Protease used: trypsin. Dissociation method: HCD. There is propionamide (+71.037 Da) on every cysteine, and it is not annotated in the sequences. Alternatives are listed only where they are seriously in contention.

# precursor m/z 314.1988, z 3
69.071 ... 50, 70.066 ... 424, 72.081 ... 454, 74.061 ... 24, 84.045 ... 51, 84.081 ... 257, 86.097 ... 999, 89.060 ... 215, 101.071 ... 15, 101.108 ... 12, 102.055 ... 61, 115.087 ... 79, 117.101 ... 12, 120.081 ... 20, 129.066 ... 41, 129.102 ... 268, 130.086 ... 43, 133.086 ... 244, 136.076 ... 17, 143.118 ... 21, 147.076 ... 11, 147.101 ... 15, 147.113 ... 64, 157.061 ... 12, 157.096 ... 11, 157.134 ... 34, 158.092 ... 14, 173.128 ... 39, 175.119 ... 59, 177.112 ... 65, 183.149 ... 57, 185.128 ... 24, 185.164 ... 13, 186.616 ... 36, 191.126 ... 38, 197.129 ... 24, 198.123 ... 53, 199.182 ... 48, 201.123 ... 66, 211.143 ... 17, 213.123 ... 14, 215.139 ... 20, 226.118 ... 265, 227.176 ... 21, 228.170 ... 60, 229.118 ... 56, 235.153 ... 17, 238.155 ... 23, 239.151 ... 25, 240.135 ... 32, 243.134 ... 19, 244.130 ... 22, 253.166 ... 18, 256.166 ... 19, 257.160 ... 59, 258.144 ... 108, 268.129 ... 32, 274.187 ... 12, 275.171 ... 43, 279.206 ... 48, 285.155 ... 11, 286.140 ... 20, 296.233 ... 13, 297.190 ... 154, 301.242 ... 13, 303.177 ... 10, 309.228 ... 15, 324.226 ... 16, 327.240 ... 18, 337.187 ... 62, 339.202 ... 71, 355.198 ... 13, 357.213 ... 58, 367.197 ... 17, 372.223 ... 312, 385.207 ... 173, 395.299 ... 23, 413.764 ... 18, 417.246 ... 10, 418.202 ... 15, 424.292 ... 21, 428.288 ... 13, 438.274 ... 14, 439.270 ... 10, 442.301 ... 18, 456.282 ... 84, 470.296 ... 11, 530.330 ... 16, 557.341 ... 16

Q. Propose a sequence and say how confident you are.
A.
1. VKVEIPQK | 99%

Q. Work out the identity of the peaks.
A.
L/I immonium 86.097
V immonium 72.081
P immonium 70.066
y3 372.223
y1-18 129.102
int. PQ 226.118
K-17 immonium 84.081
y2-17 258.144
b4 456.282
int. IPQ 339.202
int. VE-28 201.123
y1 147.113
E immonium 102.055
b2 228.170
y2-18 257.160
y6(2+) 357.213
int. VE 229.118
int. PQ-28 198.123
E-18 immonium 84.045
y1-17 130.086
y2 275.171
y3(2+) 186.616
y1(2+) 74.061
int. EI-28 215.139
int. EI 243.134
b3 327.240
b2-17 211.143
b3-18 309.228
Q immonium 101.071
b4-18 438.274
y3-17 355.198
a4 428.288
K immonium 101.108
int. KVEI 470.296

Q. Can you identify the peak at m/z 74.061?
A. The ion y1(2+) gives the peak at m/z 74.061; it corresponds to the last residue (K), charge 2+.

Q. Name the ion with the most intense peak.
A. m/z 86.097 is assigned as L/I immonium, that is, the immonium ion of leucine or isoleucine.

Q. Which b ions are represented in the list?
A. b2, b3 and b4.

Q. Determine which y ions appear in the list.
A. y1, y2, y3 and y6.